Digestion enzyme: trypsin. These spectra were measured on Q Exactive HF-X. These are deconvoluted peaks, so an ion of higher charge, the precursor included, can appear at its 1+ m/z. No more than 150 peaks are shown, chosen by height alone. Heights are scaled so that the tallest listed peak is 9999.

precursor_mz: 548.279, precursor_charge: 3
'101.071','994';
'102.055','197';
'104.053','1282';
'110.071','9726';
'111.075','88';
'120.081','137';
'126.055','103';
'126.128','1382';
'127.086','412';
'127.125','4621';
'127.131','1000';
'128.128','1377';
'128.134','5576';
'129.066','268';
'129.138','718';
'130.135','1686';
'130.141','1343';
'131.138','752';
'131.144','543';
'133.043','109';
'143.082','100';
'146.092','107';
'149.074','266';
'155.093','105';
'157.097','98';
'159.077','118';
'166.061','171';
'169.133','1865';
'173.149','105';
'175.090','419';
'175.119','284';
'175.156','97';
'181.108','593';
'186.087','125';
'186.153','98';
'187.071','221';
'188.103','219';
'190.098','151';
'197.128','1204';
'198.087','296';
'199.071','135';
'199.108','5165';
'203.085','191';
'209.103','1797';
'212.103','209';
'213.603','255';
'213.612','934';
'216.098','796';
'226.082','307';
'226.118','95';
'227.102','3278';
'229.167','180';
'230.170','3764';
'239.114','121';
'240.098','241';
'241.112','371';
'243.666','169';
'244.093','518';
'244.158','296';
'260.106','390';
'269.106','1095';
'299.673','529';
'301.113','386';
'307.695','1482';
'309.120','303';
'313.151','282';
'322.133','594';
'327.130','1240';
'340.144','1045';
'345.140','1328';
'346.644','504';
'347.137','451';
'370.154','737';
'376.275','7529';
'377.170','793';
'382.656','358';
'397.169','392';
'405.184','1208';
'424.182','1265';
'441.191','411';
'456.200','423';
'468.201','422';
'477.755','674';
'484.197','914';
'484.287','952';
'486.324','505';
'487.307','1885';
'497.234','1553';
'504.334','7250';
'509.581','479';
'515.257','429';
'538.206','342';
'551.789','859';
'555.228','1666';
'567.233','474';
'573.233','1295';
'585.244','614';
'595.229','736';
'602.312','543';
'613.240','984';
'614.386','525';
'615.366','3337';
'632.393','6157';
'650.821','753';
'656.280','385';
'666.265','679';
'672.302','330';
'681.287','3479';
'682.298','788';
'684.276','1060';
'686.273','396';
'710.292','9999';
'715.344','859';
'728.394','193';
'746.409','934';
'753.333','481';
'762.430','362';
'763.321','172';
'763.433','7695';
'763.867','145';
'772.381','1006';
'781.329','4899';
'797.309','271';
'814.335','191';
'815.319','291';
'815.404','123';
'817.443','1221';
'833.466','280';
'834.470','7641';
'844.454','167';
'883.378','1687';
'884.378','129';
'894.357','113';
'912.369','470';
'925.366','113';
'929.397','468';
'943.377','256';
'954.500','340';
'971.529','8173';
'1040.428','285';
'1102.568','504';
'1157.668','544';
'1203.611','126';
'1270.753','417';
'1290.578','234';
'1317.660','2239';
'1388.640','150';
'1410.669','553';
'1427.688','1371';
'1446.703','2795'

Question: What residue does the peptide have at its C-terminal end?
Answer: K, lysine.

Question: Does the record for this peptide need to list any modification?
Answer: Yes. Reportable: a TMT 6/10/11-plex tag on K12.

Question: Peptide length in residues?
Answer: It has 12 residues.

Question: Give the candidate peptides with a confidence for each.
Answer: VPENTMHAMQQK(+229.16) [0.99]

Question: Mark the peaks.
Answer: 101.07 -> immonium Q, 102.06 -> immonium E, 104.05 -> immonium M, 110.07 -> immonium H, 111.08 -> immonium H M+1, 126.13 -> reporter ion, 127.13 -> reporter ion, 127.13 -> reporter ion, 128.13 -> reporter ion, 128.13 -> reporter ion, 129.14 -> reporter ion, 130.14 -> reporter ion, 130.14 -> reporter ion, 131.14 -> reporter ion, 131.14 -> reporter ion, 169.13 -> a2, 175.09 -> internal AM-CO, 181.11 -> internal HA-CO, 188.10 -> internal NT-CO, 197.13 -> b2, 198.09 -> internal NT-H2O, 199.11 -> internal PE-CO, 203.09 -> internal AM, 209.10 -> internal HA, 216.10 -> internal NT, 226.08 -> internal EN-H2O, 227.10 -> internal PE, 230.17 -> intact tag, 241.11 -> internal MH-CO, 244.09 -> internal EN, 244.16 -> y2-NH3 2+, 260.11 -> internal MQ, 269.11 -> internal MH, 327.13 -> internal ENT-H2O, 340.14 -> internal MHA, 345.14 -> internal ENT, 347.14 -> internal NTM, 370.15 -> internal TMH, 376.28 -> y1, 405.18 -> b7 2+, 441.19 -> internal TMHA, 468.20 -> internal HAMQ, 477.76 -> y6-NH3 2+, 484.20 -> internal NTMH, 486.32 -> y2-H2O, 487.31 -> y2-NH3, 504.33 -> y2, 515.26 -> y11 3+, 551.79 -> y7 2+, 573.23 -> internal PENTM, 602.31 -> y8 2+, 614.39 -> y3-H2O, 615.37 -> y3-NH3, 632.39 -> y3, 650.82 -> y9-NH3 2+, 672.30 -> b6, 710.29 -> internal PENTMH, 715.34 -> y10-NH3 2+, 746.41 -> y4-NH3, 763.43 -> y4, 763.87 -> y11-NH3 2+, 772.38 -> y11 2+, 817.44 -> y5-NH3, 834.47 -> y5, 954.50 -> y6-NH3, 971.53 -> y6, 1102.57 -> y7, 1203.61 -> y8, 1317.66 -> y9, 1446.70 -> y10